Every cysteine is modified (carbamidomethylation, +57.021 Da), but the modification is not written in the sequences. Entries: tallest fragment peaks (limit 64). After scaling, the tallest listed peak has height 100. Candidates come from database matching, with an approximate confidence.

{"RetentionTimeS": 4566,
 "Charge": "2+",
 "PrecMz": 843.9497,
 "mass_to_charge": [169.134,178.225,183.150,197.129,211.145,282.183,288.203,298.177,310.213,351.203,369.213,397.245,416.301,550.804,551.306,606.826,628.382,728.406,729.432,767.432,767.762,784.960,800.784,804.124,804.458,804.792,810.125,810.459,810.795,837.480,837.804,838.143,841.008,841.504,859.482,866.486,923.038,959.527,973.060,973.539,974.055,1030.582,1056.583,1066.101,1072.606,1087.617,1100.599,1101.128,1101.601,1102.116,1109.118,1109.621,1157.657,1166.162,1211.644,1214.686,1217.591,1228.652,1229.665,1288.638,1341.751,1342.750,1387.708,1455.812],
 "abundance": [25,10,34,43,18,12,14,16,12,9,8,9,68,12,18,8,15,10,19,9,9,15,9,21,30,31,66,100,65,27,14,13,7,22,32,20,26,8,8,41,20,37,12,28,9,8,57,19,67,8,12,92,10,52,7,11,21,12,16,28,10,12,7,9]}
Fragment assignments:
288.203 → y2
859.482 → y8
973.539 → y9
1217.591 → y11
1288.638 → y12
1387.708 → y13
282.183 → b3-H2O
Peptide candidates:
1. VSLVADENPFAQGALR (likely, 80%)
2. something else (unlikely, 20%)
Precursor neutral mass: 1685.885 Da

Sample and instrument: The analysed material came from Mus musculus. Conditions of this sample: strain: MIN6; material: small extracellular vesicles from beta cells. The digesting enzyme was trypsin. Mass spectrometer Orbitrap Fusion Lumos, fragmentation HCD.